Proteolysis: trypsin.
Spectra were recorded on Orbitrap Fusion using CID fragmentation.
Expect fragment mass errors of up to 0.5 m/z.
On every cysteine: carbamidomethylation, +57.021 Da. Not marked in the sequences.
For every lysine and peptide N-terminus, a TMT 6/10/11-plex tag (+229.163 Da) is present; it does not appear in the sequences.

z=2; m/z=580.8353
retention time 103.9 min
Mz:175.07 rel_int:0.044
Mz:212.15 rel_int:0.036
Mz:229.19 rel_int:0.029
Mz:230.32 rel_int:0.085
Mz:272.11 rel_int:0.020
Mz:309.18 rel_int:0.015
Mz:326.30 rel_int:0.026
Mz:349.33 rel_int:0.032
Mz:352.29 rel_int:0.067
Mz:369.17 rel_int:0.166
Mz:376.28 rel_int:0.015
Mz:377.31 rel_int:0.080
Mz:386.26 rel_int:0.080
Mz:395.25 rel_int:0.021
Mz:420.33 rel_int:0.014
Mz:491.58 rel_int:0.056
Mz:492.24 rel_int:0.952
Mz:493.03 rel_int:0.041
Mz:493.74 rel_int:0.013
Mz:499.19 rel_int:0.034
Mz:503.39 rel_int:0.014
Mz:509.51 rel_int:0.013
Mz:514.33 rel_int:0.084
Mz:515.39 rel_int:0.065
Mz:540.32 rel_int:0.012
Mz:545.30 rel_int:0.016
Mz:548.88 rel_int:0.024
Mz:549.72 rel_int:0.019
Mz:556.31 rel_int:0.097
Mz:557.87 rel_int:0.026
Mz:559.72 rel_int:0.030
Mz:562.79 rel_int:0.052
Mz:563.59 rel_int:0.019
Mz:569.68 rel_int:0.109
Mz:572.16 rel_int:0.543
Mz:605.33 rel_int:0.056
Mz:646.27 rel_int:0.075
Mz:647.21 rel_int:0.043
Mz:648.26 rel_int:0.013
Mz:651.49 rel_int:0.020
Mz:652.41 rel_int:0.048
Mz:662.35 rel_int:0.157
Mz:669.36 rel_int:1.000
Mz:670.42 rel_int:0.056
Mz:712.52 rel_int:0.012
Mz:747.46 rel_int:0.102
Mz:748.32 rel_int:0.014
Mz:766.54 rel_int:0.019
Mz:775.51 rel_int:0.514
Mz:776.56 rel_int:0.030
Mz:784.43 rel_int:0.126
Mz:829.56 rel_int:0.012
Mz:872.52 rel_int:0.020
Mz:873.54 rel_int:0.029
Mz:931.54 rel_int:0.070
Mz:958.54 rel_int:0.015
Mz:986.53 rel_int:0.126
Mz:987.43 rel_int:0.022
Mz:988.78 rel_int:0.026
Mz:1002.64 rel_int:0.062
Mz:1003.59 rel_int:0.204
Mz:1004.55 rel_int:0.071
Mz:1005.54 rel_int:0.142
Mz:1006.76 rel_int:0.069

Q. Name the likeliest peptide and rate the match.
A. {"FDLGLPNR": "firm"}

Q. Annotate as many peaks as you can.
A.
y1: 175.07
a1: 349.33
y3-NH3: 369.17
b1: 377.31
y3: 386.26
b2: 492.24
y5: 556.31
prec-H2O++: 572.16
b3: 605.33
y6-NH3: 652.41
b4: 662.35
y6: 669.36
y6 isotope: 670.42
a5: 747.46
b5: 775.51
b5 isotope: 776.56
y7: 784.43
b6: 872.52
b7: 986.53
b7 isotope: 987.43

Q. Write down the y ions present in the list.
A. y1, y3, y5, y6 and y7.

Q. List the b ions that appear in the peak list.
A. b1, b2, b3, b4, b5, b6 and b7.

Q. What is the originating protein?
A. Isocitrate dehydrogenase [NADP] (PAPYR_1538, A0ABQ8USP9), residues 44 to 51.

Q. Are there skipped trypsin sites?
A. Zero missed sites.